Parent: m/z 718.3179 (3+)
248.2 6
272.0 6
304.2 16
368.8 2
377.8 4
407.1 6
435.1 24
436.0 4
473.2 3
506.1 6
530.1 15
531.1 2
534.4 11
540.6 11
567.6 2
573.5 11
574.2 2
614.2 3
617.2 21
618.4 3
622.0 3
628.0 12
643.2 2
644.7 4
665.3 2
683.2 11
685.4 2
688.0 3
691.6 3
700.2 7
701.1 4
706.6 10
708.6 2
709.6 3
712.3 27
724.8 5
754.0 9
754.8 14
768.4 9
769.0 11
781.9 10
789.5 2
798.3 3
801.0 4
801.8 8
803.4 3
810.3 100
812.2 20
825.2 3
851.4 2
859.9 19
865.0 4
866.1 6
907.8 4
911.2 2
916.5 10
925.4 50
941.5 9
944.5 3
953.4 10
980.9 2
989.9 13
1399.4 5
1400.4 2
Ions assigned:
y2 304.2
y6++ 377.8
a2 473.2
y4 530.1
y4 isotope 531.1
y5 617.2
y5 isotope 618.4
b10++ 700.2
prec-H2O+++ 712.3
y6 754.0
b11++ 769.0
b12++ 812.2
y7 825.2
b14-H2O++ or b6-H2O 916.5
b14++ 925.4
b15-H2O++ 980.9
b15++ 989.9
b10 1399.4
b10 isotope 1400.4
Rank 1: (tmt)-C(cam)Q(-nh3)YVGNC(cam)SFAHSPEER, probability 0.20 or (tmt)-C(cam)QYVGN(-nh3)C(cam)SFAHSPEER, probability 0.15
The site of the modification is ambiguous.
Precursor neutral mass: 2151.932 Da

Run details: Origin (species): Mus musculus. The enzyme used for digestion was trypsin. The fragments were produced by CID. The fragment scans are low resolution (about ±0.5 m/z).